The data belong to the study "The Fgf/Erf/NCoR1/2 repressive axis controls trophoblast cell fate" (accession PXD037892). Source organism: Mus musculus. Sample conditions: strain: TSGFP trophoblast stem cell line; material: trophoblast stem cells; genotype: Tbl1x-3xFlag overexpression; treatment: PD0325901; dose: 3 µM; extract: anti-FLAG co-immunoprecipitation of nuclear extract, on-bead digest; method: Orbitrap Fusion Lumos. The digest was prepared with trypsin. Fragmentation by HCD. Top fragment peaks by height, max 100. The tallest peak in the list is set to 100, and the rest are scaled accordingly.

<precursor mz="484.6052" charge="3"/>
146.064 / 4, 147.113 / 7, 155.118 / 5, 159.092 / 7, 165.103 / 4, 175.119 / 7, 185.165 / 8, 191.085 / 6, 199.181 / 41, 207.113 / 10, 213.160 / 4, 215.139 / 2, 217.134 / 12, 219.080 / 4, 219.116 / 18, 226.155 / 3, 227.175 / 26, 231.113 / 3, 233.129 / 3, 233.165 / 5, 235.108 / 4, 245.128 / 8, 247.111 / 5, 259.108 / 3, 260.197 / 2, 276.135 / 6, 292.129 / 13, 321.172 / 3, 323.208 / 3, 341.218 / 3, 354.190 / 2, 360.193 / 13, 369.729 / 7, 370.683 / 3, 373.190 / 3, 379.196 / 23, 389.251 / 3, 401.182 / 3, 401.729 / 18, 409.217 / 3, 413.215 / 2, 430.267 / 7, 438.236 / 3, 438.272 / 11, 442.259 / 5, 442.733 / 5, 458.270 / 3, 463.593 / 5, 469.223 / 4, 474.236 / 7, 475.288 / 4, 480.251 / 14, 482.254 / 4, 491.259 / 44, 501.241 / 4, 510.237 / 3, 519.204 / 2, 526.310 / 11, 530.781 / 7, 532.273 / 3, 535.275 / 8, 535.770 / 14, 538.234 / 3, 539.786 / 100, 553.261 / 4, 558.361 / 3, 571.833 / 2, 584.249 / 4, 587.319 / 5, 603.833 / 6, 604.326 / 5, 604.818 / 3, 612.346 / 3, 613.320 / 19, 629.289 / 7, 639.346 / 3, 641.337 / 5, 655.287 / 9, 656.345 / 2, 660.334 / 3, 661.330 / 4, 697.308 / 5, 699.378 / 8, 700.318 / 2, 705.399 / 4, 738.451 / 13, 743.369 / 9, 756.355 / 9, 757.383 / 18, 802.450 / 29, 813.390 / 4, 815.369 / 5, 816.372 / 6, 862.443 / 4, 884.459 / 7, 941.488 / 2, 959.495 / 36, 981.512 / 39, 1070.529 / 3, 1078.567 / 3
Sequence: LLFPPKDDHTLR - very strong, 99%
Modifications: none
Chemical formula: C67H106N18O18
Mass error: +0.4 ppm
Share of listed intensity explained: 41%
Bonds covered: 8 of 11
Organism: Mus musculus
Observed mass: 1450.794 Da
Identified fragments: y1 175.119, a2 199.181, b2 227.175, y5++ 321.172, int PPK 323.208, y9+++ 360.193, y3 389.251, y10+++ 409.217, int PPKD 438.236, y7++ 442.733, y8-H2O++ 482.254, y8++ 491.259, y4 526.310, y9-H2O++ 530.781, y9++ 539.786, int PPKDD 553.261, y10++ 613.320, b11++ 639.346, y5 641.337, y7 884.459, y8 981.512, y9 1078.567
Apparently also in the isolation window: MSFQPYSHSQLK [z=3] - y1 147.113, b2 219.080, y2 260.197, y4 475.288, y5 612.346, y6 699.378, y7 862.443, y8 959.495